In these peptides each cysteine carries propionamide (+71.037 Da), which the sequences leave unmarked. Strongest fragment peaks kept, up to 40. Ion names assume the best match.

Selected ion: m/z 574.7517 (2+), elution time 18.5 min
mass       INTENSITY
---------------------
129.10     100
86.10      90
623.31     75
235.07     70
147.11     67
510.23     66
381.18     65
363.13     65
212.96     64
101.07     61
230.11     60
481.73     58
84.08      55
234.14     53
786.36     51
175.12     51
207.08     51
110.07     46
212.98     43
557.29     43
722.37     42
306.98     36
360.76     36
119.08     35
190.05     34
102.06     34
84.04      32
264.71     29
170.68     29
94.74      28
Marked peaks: immonium E-H2O 84.04 | immonium K-NH3 84.08 | immonium L/I 86.10 | immonium Q 101.07 | immonium E 102.06 | y1-H2O 129.10 | y1 147.11 | a2 207.08 | b2 235.07 | b3 363.13 | y3 381.18 | y4 510.23 | y5 623.31 | y6-CH4SO 722.37 | y6 786.36
Proposed peptide: M(+15.99)SQYLESM(+15.99)K
Assignment confidence: 99%
Formula: C47H77N11O18S2
Monoisotopic mass: 1147.4889 Da
Precursor error: -0.1 ppm
Protein: NADH-cytochrome b5 reductase 3 (CYB5R3, P07514)
Measured neutral mass: 1147.489 Da
Order not shown by the fragments: M1-S2, S7-M8

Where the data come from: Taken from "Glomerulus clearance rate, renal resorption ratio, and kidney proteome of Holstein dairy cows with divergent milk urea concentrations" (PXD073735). The origin of the sample is Bos taurus. Recorded for this sample: strain: German Holstein; material: kidney cortex and medulla; medium: total mixed ration, 15% crude protein. The digest was prepared with trypsin. Instrument: Q Exactive HF.